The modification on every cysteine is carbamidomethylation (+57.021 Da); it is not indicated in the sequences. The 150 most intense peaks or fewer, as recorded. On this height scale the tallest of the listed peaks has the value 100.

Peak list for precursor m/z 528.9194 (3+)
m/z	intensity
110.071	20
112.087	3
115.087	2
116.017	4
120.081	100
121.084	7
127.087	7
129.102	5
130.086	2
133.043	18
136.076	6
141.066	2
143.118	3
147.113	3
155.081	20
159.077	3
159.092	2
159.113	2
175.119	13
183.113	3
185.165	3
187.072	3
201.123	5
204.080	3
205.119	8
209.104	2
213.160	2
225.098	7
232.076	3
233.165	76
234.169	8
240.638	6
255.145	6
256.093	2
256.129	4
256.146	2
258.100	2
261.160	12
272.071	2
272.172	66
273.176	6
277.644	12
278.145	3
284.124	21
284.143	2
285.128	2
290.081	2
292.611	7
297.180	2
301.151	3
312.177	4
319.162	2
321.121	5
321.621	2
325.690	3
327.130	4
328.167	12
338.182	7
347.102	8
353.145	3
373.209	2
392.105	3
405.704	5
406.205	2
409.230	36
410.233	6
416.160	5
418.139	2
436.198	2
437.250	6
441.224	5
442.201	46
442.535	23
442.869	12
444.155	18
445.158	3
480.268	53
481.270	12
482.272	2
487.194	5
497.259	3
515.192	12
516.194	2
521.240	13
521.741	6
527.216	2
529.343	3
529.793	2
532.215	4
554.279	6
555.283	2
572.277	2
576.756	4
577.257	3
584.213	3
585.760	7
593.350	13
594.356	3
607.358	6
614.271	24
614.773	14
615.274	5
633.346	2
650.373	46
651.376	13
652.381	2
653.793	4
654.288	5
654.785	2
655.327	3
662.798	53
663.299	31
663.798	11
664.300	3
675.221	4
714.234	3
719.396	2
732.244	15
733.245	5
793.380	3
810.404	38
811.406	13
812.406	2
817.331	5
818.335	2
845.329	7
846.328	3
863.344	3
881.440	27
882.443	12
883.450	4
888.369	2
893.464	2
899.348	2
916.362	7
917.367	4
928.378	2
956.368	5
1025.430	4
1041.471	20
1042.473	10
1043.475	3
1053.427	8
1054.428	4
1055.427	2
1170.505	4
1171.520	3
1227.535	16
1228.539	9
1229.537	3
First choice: FLPGECACGLAHPR [99%]
Mods: only the fixed ones; Formula: C68H105N21O19S2; Calculated monoisotopic mass: 1583.7337 Da; Error: +1.7 ppm; Backbone bonds with an ion: 12 of 13; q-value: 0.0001; Species: Dehalobacter restrictus; Order not shown by the fragments: F1-L2
Fragment matches: Imm-F (120.081) | a2 (233.165) | y2 (272.172) | y4 (480.268) | y12^2 (662.798) | y12^3 (442.201) | y6 (650.373) | y7 (810.404) | y3 (409.230) | y12^2+i (663.299) | y8 (881.440) | y11^2 (614.271) | y12^3+i (442.535) | PGE internal (284.124) | y9 (1041.471) | Imm-H (110.071) | PG internal (155.081) | PGEC internal (444.155) | Imm-C(cam) (133.043) | y11 (1227.535) | y11^2+i (614.773) | y6+i (651.376) | y1 (175.119) | y7+i (811.406) | y5 (593.350) | y9^2 (521.240) | b2 (261.160) | PGECA internal (515.192) | y4+i (481.270) | y8+i (882.443) | y12^3+2i (442.869) | y12^2+2i (663.798) | y9+i (1042.473) | y11+i (1228.539) | GEC internal (347.102) | y3^2 (205.119) | a2+i (234.169) | y10^2 (585.760) | Imm-F+i (121.084) | PG-CO internal (127.087) | y9^2+i (521.741) | y3+i (410.233) | y2-NH3 (255.145) | y2+i (273.176) | y4^2 (240.638) | y11^2+2i (615.274) | y8^2 (441.224) | y12-NH3^2 (654.288) | y7^2 (405.704) | y10 (1170.505) | PGECAC internal (675.221) | y10-H2O^2 (576.756) | y8+2i (883.450) | y12-H2O^2 (653.793) | CAC internal (392.105) | y12^2+3i (664.300) | y5+i (594.356) | y7-NH3 (793.380) | CA internal (232.076) | y9+2i (1043.475) | y6^2 (325.690) | GE internal (187.072) | CA-CO internal (204.080) | y11+2i (1229.537) | GE-CO internal (159.077) | PGEC internal+i (445.158) | Imm-R-NH3 (112.087) | y10-H2O^2+i (577.257) | y7^2+i (406.205) | y5^2 (297.180) | y12-NH3^2+i (654.785) | AH internal (209.104) | GECA internal (418.139) | EC internal (290.081) | y6-NH3 (633.346) | y6+2i (652.381) | y7+2i (812.406) | PGE internal+i (285.128) | EC-H2O internal (272.071) | y4+2i (482.272) | PGECA internal+i (516.194) | y2-NH3+i (256.146)

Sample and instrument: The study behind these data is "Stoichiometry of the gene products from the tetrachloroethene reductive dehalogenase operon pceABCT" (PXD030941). Material from Dehalobacter restrictus was analysed. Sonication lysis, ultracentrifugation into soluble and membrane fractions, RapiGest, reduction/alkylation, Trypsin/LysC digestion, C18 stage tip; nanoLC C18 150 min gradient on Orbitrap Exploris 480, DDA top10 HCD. Digestion protease: trypsin. Spectra were acquired by HCD fragmentation; the instrument was Orbitrap Exploris 480.